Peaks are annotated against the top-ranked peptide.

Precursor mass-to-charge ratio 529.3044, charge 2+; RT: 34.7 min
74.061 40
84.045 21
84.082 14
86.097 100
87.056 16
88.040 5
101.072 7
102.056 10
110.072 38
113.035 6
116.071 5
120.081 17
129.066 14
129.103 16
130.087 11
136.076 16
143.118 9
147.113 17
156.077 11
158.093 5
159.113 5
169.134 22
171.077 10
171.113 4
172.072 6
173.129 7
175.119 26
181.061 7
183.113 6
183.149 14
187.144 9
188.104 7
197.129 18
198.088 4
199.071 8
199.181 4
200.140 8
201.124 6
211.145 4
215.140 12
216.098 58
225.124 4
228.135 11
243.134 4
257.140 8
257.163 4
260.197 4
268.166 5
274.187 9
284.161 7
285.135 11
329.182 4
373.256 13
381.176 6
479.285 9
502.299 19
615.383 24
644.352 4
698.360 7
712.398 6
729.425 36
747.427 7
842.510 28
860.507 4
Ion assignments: 86.097: imm L/I, 216.098: b2, 74.061: a1, 729.425: y6, 842.510: y7, 175.119: y1, 615.383: y5, 84.045: imm E-H2O, 502.299: y4, 87.056: imm N, 373.256: y3, 215.140: internal LE-CO, 228.135: internal NL, 102.056: imm E, 274.187: y2, 200.140: internal NL-CO, 199.071: b2-NH3, 188.104: a2, 712.398: y6-NH3, 158.093: y1-NH3, 198.088: b2-H2O, 225.124: internal LE-H2O, 329.182: b3, 243.134: internal LE, 257.163: y2-NH3
Candidates: {"TNLNLEVVR": "99%"}
Modifications: none
Chemical formula: C45H80N14O15
Precursor mass error: +1.4 ppm
Share of listed intensity explained: 56%
Bond coverage: 7 of 8
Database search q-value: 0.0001
Observed mass: 1056.594 Da

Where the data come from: The sample was digested using trypsin. How were the ions fragmented? By HCD.